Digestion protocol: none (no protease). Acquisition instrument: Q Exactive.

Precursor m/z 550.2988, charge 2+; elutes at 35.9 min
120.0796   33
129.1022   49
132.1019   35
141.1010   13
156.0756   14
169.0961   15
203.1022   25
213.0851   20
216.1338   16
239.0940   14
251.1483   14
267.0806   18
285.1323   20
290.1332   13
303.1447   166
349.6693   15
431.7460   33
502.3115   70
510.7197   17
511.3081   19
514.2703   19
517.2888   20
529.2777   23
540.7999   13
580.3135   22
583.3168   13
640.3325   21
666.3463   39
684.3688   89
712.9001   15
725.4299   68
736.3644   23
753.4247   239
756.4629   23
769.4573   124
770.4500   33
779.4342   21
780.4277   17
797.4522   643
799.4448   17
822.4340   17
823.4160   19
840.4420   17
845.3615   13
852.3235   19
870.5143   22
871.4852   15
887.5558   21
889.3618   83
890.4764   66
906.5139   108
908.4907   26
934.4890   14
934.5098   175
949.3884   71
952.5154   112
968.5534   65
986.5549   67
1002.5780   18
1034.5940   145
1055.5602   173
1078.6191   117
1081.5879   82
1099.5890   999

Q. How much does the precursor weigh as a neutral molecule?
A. (m/z − 1.00728) × 2 = 1098.583 Da.

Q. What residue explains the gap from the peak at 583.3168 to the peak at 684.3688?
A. Observed difference: 101.0520. Matching residue: threonine (T). Residue mass: 101.0477.

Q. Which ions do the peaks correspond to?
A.
120.0796  F immonium
285.1323  y2-H2O+
303.1447  y2+
583.3168  b5+
684.3688  b6+
769.4573  a7+
779.4342  b7-H2O+
780.4277  b7-NH3+
797.4522  b7+
906.5139  a8+
934.5098  b8+
1099.5890  precursor+

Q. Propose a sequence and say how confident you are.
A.
1. TPREVTLHF | 0.95

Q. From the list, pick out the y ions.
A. y2.